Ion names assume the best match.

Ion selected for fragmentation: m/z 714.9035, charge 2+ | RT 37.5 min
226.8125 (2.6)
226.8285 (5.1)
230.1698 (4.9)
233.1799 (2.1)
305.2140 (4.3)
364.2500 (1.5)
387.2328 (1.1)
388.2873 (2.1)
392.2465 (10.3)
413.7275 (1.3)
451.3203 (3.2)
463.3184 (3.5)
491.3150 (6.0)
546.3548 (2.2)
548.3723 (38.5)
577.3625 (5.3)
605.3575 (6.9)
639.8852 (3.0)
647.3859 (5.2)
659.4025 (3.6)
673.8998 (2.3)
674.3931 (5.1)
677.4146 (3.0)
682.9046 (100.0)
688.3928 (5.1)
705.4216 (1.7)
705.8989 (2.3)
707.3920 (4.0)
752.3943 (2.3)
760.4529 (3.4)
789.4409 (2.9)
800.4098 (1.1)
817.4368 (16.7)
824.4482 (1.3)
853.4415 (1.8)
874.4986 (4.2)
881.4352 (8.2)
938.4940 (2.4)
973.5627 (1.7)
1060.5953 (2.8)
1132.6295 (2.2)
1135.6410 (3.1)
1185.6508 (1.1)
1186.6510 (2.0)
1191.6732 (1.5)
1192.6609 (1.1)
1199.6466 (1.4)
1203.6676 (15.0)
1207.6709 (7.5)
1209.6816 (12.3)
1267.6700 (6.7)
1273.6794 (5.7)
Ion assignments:
682.9046  precursor-CH4SO^2+
548.3723  y2
817.4368  b5-CH4SO
392.2465  b1
881.4352  b5
605.3575  b3
491.3150  b2
577.3625  a3
688.3928  b4-CH4SO
305.2140  intact tag
874.4986  y5-CH4SO
659.4025  y3-H2O
463.3184  a2
760.4529  y4-CH4SO
451.3203  y1
677.4146  y3
938.4940  y5
752.3943  b4
705.8989  precursor-H2O^2+
853.4415  a5
973.5627  y6-CH4SO
364.2500  a1
824.4482  y4
Top candidate: [TMTpro]-SVNM[Oxidation]EPK[TMTpro], 0.99
Modified residues: a TMTpro tag on the N-terminus, oxidation on M4 and a TMTpro tag on K7
Chemical formula: C49[13C]14H107N11[15N]4O19S
Calculated monoisotopic mass: 1427.7939 Da
Explained intensity: 68%
Bonds covered: 6 of 6
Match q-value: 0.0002
Measured neutral mass: 1427.792 Da

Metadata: The proteins had been digested by trypsin. Note that the instrument was Orbitrap Fusion Lumos.